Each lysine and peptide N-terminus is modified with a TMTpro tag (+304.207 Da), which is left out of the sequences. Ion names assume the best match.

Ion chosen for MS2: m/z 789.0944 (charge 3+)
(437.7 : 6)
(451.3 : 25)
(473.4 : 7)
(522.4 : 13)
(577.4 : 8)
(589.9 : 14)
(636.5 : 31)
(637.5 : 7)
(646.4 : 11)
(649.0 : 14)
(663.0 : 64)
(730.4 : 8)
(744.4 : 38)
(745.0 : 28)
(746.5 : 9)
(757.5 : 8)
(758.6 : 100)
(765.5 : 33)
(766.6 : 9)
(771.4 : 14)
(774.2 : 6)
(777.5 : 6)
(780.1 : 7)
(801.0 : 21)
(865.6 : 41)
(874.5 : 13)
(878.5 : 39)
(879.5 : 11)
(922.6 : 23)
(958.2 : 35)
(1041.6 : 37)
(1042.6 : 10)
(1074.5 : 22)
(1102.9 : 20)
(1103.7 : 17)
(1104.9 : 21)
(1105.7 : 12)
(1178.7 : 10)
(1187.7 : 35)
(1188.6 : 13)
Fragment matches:
- 451.3: y1 +K
- 522.4: y2 +A
- 636.5: y3 +N
- 765.5: y4 +E
- 878.5: y5 +L
- 1041.6: y6 +Y
- 1178.7: y7 +H
- 589.9: y7(2+)
- 746.5: y10(2+) +AEL
- 577.4: b3 +GQS
- 874.5: b6 +PAE
- 437.7: b6(2+)
- 1074.5: b8 +AE
- 1187.7: b9 +L
- 663.0: b10(2+) +H
- 744.4: b11(2+) +Y
- 801.0: b12(2+) +L
- 865.6: b13(2+) +E
- 922.6: b14(2+) +N
- 958.2: b15(2+) +A
- 646.4: y8(2+) or a4
- 766.6: y4 iso1
- 879.5: y5 iso1
- 1042.6: y6 iso1
- 1188.6: b9 iso1
Peptide matches:
#1 GQSPAEAELHYLENAK [very high, 99%]
Modifications: only the fixed ones | Elemental formula: C92[13C]14H167N23[15N]4O33 | Calculated monoisotopic mass: 2364.2571 Da | Precursor mass error: +1.8 ppm | Bond coverage: 10 of 15 | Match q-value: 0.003 | Neutral mass: 2364.261 Da | Stretches of unproven order: G1-S3, P4-E6, A7-E8

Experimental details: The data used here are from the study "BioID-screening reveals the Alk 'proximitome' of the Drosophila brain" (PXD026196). Sample organism: Drosophila melanogaster. Recorded for this sample: material: larval brain; extract: streptavidin pull-down of biotinylated proteins. Proteins were proteolysed with trypsin. Measured on Orbitrap Fusion Lumos (CID). MS2 resolution: low (0.5 m/z tolerance).